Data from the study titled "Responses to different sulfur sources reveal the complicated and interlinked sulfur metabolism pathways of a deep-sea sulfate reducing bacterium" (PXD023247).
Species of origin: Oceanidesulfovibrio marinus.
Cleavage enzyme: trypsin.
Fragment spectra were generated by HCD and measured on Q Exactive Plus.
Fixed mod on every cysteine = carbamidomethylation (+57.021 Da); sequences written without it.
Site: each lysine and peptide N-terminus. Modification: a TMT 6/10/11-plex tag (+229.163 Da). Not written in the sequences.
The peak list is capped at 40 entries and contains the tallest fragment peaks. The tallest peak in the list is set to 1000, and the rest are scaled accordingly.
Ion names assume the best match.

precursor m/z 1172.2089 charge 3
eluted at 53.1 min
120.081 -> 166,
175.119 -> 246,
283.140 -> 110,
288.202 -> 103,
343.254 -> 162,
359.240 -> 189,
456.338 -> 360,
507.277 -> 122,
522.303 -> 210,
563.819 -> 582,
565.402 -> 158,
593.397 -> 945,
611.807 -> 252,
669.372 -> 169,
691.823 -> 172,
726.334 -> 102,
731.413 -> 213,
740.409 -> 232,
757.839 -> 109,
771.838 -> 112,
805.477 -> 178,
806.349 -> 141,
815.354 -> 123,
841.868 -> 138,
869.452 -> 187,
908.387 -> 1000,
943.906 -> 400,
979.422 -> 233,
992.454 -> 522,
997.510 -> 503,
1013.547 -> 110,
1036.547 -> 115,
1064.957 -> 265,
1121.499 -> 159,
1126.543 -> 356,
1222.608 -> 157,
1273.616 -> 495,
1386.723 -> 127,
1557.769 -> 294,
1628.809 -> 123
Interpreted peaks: y1 (175.12), y2 (288.20), y3 (359.24), y4 (522.30), y5 (669.37), y6 (740.41), y7 (869.45), y9 (997.51), y10 (1126.54), y11 (1273.62), y14 (1557.77), y15 (1628.81), b1 (343.25), b2 (456.34), b3 (593.40), b5 (805.48), b7 (1036.55), b9 (1222.61), b9²⁺ (611.81), b10²⁺ (691.82), b11²⁺ (771.84), b12²⁺ (815.35), b14²⁺ (908.39), b15²⁺ (943.91), b16²⁺ (979.42), b18²⁺ (1064.96), b19²⁺ (1121.50), b12-H2O²⁺ (806.35), b13-H2O²⁺ (841.87), a3 (565.40), imm. F (120.08)
Match: ILHPDCAGECCSADAAGNLFEGAEAFYALR (confidence 99%)
Modified residues: only the fixed ones | Chemical formula: C148[13C]4H229N40[15N]O49S3 | Explained intensity: 81% | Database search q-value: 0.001 | Neutral mass: 3513.605 Da | Peptide ends: one end was not made by the enzyme